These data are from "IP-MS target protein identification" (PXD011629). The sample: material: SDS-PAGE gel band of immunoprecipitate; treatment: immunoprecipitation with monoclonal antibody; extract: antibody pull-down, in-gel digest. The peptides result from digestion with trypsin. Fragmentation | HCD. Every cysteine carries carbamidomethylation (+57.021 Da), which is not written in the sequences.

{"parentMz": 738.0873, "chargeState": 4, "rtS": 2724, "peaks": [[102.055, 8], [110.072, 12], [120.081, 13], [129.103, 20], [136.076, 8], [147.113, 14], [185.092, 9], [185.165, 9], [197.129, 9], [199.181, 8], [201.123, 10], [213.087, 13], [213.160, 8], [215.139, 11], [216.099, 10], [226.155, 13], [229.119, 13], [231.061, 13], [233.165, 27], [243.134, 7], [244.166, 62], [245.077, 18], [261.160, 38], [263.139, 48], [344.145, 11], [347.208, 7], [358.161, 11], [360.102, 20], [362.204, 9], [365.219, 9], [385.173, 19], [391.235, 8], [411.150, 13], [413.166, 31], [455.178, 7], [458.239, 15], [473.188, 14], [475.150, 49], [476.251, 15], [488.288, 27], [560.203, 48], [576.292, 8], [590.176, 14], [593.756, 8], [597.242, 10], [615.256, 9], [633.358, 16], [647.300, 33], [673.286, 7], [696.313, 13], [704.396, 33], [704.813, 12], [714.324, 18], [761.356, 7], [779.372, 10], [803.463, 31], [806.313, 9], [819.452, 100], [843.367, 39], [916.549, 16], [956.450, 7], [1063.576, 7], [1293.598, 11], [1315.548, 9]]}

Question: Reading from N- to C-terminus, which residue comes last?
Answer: Lysine, written K.

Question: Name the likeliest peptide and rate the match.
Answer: {"VGHM[Oxidation]SSVELDDELLDPDM[Oxidation]DPPHPFPK": "99%"}

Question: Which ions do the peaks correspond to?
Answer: 147.113 [y1+] | 244.166 [y2+] | 391.235 [y3+] | 488.288 [y4+] | 819.452 [y7+] | 1293.598 [y11+] | 647.300 [y11++] | 704.813 [y12++] | 761.356 [y13++] | 615.256 [b6+] | 714.324 [b7+] | 843.367 [b8+] | 956.450 [b9+] | 593.756 [b11++] | 1315.548 [b12+] | 226.155 [y2-H2O+] | 597.242 [b6-H2O+] | 696.313 [b7-H2O+] | 779.372 [b8-CH4SO+] | 129.103 [a2+] | 344.145 [internal LDD] | 358.161 [internal ELD] | 360.102 [internal DDE] | 473.188 [internal ELDD] | 475.150 [internal DPDM[Oxidation]] | 576.292 [internal PPHPF] | 102.055 [immonium E] | 110.072 [immonium H] | 120.081 [immonium F]

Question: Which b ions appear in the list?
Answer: b6, b7, b8, b9, b11 and b12.

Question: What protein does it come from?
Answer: H(+)/Cl(-) exchange transporter 7 (CLCN7, P51798, Homo sapiens), residues 56 to 81.

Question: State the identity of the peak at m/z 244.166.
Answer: That's y2+ at m/z 244.166, in other words the last 2 residues (PK), charge 1+.